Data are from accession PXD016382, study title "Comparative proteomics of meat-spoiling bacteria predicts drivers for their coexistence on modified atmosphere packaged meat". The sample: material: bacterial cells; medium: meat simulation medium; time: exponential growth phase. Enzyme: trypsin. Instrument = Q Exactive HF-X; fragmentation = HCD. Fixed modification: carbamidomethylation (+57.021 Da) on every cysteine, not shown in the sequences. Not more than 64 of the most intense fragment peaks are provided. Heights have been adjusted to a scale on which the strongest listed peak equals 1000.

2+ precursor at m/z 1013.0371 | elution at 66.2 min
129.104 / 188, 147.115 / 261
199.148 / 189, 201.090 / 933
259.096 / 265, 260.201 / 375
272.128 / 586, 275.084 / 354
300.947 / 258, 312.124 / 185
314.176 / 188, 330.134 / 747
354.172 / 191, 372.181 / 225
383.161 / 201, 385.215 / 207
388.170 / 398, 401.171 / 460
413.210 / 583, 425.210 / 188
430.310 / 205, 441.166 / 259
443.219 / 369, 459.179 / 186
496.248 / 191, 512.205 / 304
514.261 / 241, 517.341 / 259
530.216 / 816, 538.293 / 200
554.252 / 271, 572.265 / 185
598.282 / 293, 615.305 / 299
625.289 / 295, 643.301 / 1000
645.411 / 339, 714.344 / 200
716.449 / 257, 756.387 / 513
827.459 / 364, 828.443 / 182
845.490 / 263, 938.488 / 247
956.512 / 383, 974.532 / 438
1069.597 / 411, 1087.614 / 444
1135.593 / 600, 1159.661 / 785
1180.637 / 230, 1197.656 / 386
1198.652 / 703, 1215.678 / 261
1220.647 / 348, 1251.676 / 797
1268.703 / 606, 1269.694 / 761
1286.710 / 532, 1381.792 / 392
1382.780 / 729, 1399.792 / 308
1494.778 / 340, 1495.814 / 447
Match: AEAEEILAQ(-17.03)LEEAGASAVIK
Confidence in the match: likely
Could also be: n/a
Observed mass: 2024.060 Da
Ions assigned:
129.104 / 188 y1-H2O+, 147.115 / 261 y1+
199.148 / 189 ?, 201.090 / 933 b2+
259.096 / 265 EE internal, 260.201 / 375 y2+
272.128 / 586 b3+, 275.084 / 354 ?
300.947 / 258 ?, 312.124 / 185 EAE-H2O internal
314.176 / 188 ?, 330.134 / 747 EAE internal
354.172 / 191 Q(-17.03)LE internal, 372.181 / 225 EEI internal
383.161 / 201 b4-H2O+, 385.215 / 207 ?
388.170 / 398 ?, 401.171 / 460 b4+
413.210 / 583 ?, 425.210 / 188 AQ(-17.03)LE internal
430.310 / 205 y4+, 441.166 / 259 ?
443.219 / 369 AEEI internal, 459.179 / 186 EAEE internal
496.248 / 191 ?, 512.205 / 304 b5-H2O+
514.261 / 241 ?, 517.341 / 259 y5+
530.216 / 816 b5+, 538.293 / 200 ?
554.252 / 271 ?, 572.265 / 185 ?
598.282 / 293 ?, 615.305 / 299 a6+
625.289 / 295 b6-H2O+, 643.301 / 1000 b6+
645.411 / 339 y7+, 714.344 / 200 ?
716.449 / 257 y8+, 756.387 / 513 b7+
827.459 / 364 ?, 828.443 / 182 ?
845.490 / 263 y9+, 938.488 / 247 ?
956.512 / 383 y10-H2O+, 974.532 / 438 y10+
1069.597 / 411 y11-H2O+, 1087.614 / 444 y11+
1135.593 / 600 ?, 1159.661 / 785 ?
1180.637 / 230 y12-H2O+, 1197.656 / 386 ?
1198.652 / 703 y12+, 1215.678 / 261 ?
1220.647 / 348 ?, 1251.676 / 797 y13-H2O+
1268.703 / 606 ?, 1269.694 / 761 y13+
1286.710 / 532 ?, 1381.792 / 392 ?
1382.780 / 729 y14+, 1399.792 / 308 ?
1494.778 / 340 ?, 1495.814 / 447 ?